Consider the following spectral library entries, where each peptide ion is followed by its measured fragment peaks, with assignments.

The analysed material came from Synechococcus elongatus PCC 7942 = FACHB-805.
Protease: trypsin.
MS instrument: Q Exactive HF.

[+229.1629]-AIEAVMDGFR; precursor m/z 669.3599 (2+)
110.072 15
112.087 8 <Imm-R-NH3>
115.087 10
116.071 9
120.081 55 <Imm-F>
136.076 42
143.118 7
148.076 22
155.082 6
157.134 5
158.093 24 <y1-NH3>
159.092 7
167.093 5
173.150 6
175.119 73 <y1>
176.160 6
177.102 10
183.150 10
185.129 5
186.153 7
188.160 9
193.097 70
197.129 6
211.144 6
228.135 5
230.170 100 <cleaved tag>
240.134 6
248.181 44
255.145 7
272.172 9
273.213 16 <a1>
277.119 6
301.208 31 <b1>
305.161 6 <y2-NH3>
322.140 9
343.255 7
344.172 7
362.183 6 <y3-NH3>
376.276 24
379.209 80 <y3>
384.732 5
386.297 7 <a2>
414.292 14 <b2>
433.298 6
442.323 5
447.313 5
473.329 10
515.303 8
515.340 5 <a3>
543.335 23 <b3>
614.371 28 <b4>
713.440 19 <b5>
735.388 6
753.367 5
795.381 9 <y7>
824.537 12
924.424 6 <y8>
959.507 12 <b7>
1016.527 6 <b8>
1037.510 7 <y9>
1179.583 7
1180.583 14
1182.592 8
1183.592 11
Match probability: 99%

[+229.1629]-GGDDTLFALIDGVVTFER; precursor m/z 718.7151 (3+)
112.087 2 <Imm-R-NH3>
116.071 2
120.081 100 <Imm-F>
136.076 2
157.134 3 <AL-CO internal>
158.093 3 <y1-NH3>
159.092 2
175.119 22 <y1>
183.149 2
185.129 2 <AL internal>
191.118 3 <FA-CO internal>
199.181 4 <LI-CO internal>
201.123 3 <VT internal>
219.113 5 <FA internal>
221.129 3 <TF-CO internal>
226.119 2 <y3++>
227.175 2 <LI internal>
229.118 2 <ID internal>
230.170 6 <cleaved tag>
244.129 2
249.124 4 <TF internal>
269.125 3
272.124 5 <DGV internal>
277.118 3 <FE internal>
286.140 3 <IDG internal>
287.135 4 <y2-NH3>
290.146 3
304.162 3 <y2>
329.156 3
338.160 2
339.203 3
357.213 2 <GVVT internal>
376.276 2
385.698 7
394.703 6
434.203 4 <y3-NH3>
451.230 5 <y3>
459.240 6 <b3>
468.237 7
503.756 3
535.251 3 <y4-NH3>
552.278 9 <y4>
574.267 20 <b4>
601.387 3
631.290 3
647.320 3 <a5>
651.346 12 <y5>
657.305 12 <b5-H2O>
675.315 37 <b5>
744.372 3
750.414 4 <y6>
760.404 11 <a6>
770.388 4 <b6-H2O>
788.399 70 <b6>
807.436 34 <y7>
907.472 4 <a7>
922.463 24 <y8>
935.467 18 <b7>
978.510 2 <a8>
1006.505 23 <b8>
1035.547 13 <y9>
1119.589 4 <b9>
1148.632 5 <y10>
1219.669 3 <y11>
Match probability: 99%